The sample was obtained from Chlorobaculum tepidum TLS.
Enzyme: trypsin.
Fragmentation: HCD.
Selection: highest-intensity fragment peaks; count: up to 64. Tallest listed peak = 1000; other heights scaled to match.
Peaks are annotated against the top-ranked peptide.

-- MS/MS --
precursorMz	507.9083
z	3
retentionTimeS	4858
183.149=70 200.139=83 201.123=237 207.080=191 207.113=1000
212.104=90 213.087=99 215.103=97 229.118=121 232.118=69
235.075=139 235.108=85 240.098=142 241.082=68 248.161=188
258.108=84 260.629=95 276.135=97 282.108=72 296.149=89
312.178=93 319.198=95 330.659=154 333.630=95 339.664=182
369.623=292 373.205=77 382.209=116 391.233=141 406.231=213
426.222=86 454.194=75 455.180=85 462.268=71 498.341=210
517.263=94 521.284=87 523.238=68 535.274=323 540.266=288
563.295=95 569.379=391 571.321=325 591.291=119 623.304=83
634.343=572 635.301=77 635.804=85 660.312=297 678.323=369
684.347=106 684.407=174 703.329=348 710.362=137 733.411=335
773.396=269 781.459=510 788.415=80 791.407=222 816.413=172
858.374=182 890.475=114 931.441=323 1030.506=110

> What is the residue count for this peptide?
Its length is 12 residues.

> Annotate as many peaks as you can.
312.178 = y2 +HR, 426.222 = y3 +N, 540.266 = y4 +N, 703.329 = y5 +Y, 816.413 = y6 +L, 931.441 = y7 +D, 1030.506 = y8 +V, 235.108 = b2 +SF, 523.238 = y4-NH3, 635.301 = y10-H2O++, 207.113 = a2, 635.804 = y10-H2O++ 13C

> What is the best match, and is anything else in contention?
SFQEVDLYNNHR, confident, 99%
Looks chimeric with: M(ox)SPDAPIIR (2+, m/z 508.27): 235.075 = b2, 498.341 = y4, 569.379 = y5, 684.407 = y6, 781.459 = y7